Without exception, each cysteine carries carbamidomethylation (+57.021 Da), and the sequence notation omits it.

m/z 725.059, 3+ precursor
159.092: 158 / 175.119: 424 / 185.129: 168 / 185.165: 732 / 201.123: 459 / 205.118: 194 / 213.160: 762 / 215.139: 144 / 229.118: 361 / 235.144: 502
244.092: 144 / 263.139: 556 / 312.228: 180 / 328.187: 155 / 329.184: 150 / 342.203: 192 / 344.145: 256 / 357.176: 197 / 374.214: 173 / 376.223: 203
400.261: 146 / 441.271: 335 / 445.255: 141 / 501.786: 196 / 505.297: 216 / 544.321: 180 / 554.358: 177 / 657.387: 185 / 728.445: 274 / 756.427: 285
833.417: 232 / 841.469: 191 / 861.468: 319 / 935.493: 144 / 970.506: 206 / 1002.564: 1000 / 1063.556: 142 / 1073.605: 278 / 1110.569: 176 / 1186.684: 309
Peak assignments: 205.12 [y2+], 505.30 [y5+], 861.47 [y9+], 213.16 [b2+], 312.23 [b3+], 441.27 [b4+], 554.36 [b5+], 841.47 [b8+], 970.51 [b9+], 1110.57 [b11-H2O+], 185.17 [a2+], 244.09 [internal GDA], 328.19 [internal VVE], 329.18 [internal SALG], 342.20 [internal VEL], 357.18 [internal ALGD]
Peptide candidates:
- LVVELTADEASALGDALKTAVS - probable
PTMs: none
Calculated monoisotopic mass: 2172.1525 Da
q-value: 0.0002
Protein match: DUF3117 domain-containing protein (FRAAL6096, Q0RCV4)
Species: Frankia alni
Residues the ladder does not order: L1-V2, T6-D8, A10-L13, G14-L17, K18-A20, V21-S22
Likely co-fragmented peptide: YVLAPEIFEVLR [z=2] - 175.12 [y1+], 263.14 [b2+], 376.22 [b3+], 1002.56 [y8+], 1073.61 [y9+], 1186.68 [y10+]

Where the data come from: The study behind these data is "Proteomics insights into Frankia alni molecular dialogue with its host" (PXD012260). Organism: Frankia alni ACN14a. Sample conditions: strain: ACN14a. Proteins were subjected to digestion with trypsin. Instrument for these spectra: Q Exactive.